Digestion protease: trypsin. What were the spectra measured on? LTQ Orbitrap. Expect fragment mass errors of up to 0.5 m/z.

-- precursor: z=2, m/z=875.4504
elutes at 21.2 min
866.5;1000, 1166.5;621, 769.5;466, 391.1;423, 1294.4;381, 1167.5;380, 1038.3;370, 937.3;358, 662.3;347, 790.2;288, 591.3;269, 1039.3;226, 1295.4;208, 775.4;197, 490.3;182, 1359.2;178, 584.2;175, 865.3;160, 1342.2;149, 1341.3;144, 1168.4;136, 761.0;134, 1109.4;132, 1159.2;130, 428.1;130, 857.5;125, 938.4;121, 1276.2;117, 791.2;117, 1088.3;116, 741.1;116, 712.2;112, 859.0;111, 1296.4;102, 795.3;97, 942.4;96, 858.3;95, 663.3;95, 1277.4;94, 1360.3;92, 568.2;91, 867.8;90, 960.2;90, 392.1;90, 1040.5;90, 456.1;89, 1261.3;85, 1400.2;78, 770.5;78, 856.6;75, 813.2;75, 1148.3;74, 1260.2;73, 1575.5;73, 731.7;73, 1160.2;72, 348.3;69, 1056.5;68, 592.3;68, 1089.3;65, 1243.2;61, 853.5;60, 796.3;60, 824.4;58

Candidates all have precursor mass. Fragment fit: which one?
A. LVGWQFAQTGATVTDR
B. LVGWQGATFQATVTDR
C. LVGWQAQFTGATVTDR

B, peptide LVGWQGATFQATVTDR. Matches (b and y ions) = 16 for A, 22 for B and 15 for C.

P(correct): 99%
What each peak is:
m/z 866.5: precursor-H2O 2+
m/z 1166.5: y11
m/z 769.5: y14 2+
m/z 391.1: y3
m/z 1294.4: y12
m/z 1167.5: y11 13C
m/z 1038.3: y9
m/z 937.3: y8
m/z 662.3: y6
m/z 790.2: y7
m/z 591.3: y5
m/z 1039.3: y9 13C
m/z 1295.4: y12 13C
m/z 490.3: y4
m/z 584.2: b5
m/z 1109.4: y10
m/z 428.1: a4
m/z 938.4: y8 13C
m/z 791.2: y7 13C
m/z 1088.3: b10
m/z 741.1: y13 2+
m/z 712.2: b7
m/z 795.3: b8-H2O
m/z 942.4: b9-H2O
m/z 663.3: y6 13C
m/z 960.2: b9
m/z 392.1: y3 13C
m/z 456.1: b4
m/z 813.2: b8
m/z 1148.3: y11-H2O
m/z 1575.5: b15
m/z 731.7: y13-H2O 2+
m/z 592.3: y5 13C
m/z 1089.3: b10 13C